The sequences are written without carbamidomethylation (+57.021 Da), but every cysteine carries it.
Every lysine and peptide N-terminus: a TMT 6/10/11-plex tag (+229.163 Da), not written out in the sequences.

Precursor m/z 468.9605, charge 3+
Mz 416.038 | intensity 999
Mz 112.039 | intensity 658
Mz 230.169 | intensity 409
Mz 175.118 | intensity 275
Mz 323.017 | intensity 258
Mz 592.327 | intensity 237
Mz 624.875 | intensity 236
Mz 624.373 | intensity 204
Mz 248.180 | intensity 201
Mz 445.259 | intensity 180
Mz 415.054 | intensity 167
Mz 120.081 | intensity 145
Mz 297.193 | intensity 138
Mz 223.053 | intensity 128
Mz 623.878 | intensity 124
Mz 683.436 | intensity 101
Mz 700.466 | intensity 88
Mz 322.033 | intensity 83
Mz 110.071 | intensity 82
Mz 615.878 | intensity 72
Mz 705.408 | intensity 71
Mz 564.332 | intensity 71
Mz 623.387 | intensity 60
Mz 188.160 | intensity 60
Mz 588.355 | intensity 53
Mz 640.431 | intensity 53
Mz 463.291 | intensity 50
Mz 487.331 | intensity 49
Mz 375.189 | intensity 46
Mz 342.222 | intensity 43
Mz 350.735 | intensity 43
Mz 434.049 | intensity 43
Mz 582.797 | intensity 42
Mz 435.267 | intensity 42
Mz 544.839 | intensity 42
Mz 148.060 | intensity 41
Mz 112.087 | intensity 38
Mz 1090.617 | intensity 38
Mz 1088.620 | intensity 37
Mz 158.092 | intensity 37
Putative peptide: SQFLPAKR
Certainty: 95%
Lower-ranked matches: n/a
Mods: only the fixed ones; Formula: C59[13C]8H111N15[15N]2O15; Share of listed intensity explained: 33%; Cleavages seen: 5 of 7; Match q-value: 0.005; Source protein: THUMP domain-containing protein 1 (Thumpd1, Q99J36); Residues: 20-27; Order not fixed by the main ion series: P5-K7
Ion assignments: 175.118 [y1] | 700.466 [y4] | 350.735 [y4^2+] | 544.839 [y7^2+] | 445.259 [b2] | 592.327 [b3] | 705.408 [b4] | 615.878 [b7^2+] | 158.092 [y1-17] | 683.436 [y4-17] | 342.222 [y4-17^2+] | 564.332 [a3] | 463.291 [prec-17^3+] | 112.087 [R-17 immonium] | 120.081 [F immonium] | 230.169 [cleaved tag]

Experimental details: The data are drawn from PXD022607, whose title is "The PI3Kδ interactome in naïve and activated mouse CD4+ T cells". Organism(s): Mus musculus. Recorded for this sample: material: CD4+ T cell blasts; extract: streptavidin affinity purification; mixed: p110δ-AviTag vs control pull-down, unstimulated vs TCR-stimulated. The proteins were cleaved with trypsin. Fragment spectra were generated by HCD and measured on Q Exactive Plus.